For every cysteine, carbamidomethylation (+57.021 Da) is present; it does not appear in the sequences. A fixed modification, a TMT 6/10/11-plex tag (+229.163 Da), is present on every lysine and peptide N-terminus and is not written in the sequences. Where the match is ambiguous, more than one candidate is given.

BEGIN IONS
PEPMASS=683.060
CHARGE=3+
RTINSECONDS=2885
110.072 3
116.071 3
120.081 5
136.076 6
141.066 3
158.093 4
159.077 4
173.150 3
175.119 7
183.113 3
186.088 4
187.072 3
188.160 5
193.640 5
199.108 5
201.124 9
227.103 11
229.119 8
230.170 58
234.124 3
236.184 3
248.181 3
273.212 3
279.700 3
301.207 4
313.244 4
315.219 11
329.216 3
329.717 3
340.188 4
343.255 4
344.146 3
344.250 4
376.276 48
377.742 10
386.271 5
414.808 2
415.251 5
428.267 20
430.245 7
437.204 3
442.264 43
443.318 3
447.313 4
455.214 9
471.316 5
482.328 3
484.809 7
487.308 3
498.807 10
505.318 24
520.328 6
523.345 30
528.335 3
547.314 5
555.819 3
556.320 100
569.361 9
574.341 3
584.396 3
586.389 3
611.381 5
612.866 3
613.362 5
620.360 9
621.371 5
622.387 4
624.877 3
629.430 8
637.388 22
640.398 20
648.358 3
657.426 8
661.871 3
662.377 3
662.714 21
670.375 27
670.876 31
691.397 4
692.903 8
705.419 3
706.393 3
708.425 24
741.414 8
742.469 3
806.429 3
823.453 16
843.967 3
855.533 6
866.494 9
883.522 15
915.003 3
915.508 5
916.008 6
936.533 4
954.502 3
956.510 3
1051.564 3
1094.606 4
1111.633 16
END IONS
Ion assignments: 120.081 = immonium F; 141.066 = internal SA-H2O; 158.093 = internal AN-CO; 159.077 = internal SA; 183.113 = internal LS-H2O; 186.088 = internal AN; 187.072 = internal DA; 193.640 = b1(2+); 199.108 = internal PE-CO; 201.124 = internal LS; 227.103 = internal PE; 229.119 = internal LD; 230.170 = cleaved tag; 329.216 = b4(2+); 340.188 = internal PEL; 344.146 = internal DID; 376.276 = y1; 377.742 = b5(2+); 386.271 = b1; 442.264 = b6(2+); 455.214 = internal PELD; 482.328 = b2-NH3; 498.807 = b7(2+); 523.345 = y2; 547.314 = b8-H2O(2+); 556.320 = b8(2+); 569.361 = b3-NH3; 586.389 = b3; 612.866 = b9(2+); 613.362 = b9(2+) M+1; 620.360 = y3-NH3; 629.430 = a4; 637.388 = y3; 640.398 = b4-NH3; 657.426 = b4; 670.375 = b10(2+); 670.876 = b10(2+) M+1; 691.397 = y4-NH3; 708.425 = y4; 806.429 = y5-NH3; 823.453 = y5; 866.494 = b6-NH3; 883.522 = b6; 936.533 = y6; 1051.564 = y7; 1094.606 = b8-NH3; 1111.633 = b8
First choice: RLSAPELDIDANFK
Confidence: 0.99
Runners-up: none found
Formula: C86[13C]8H153N21[15N]2O27 | Calculated mass: 2046.1515 Da | Bond coverage: 12 of 13 | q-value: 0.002 | Source protein: Titin (Ttn, A2ASS6) | Species: Mus musculus | Observed mass: 2046.158 Da | Specificity: one end was not made by the enzyme

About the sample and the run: organism=Mus musculus. Sample conditions: strain: C57BL/6 background; material: tibialis anterior muscle; health: mixed: healthy and Duchenne muscular dystrophy models; time: 16 weeks of age; multiplexed genotypes: wild type, mdx, mdx52 (3 mice each); fraction: IEF fraction 60. The protease used was trypsin. Spectra from Q Exactive, fragmentation method HCD.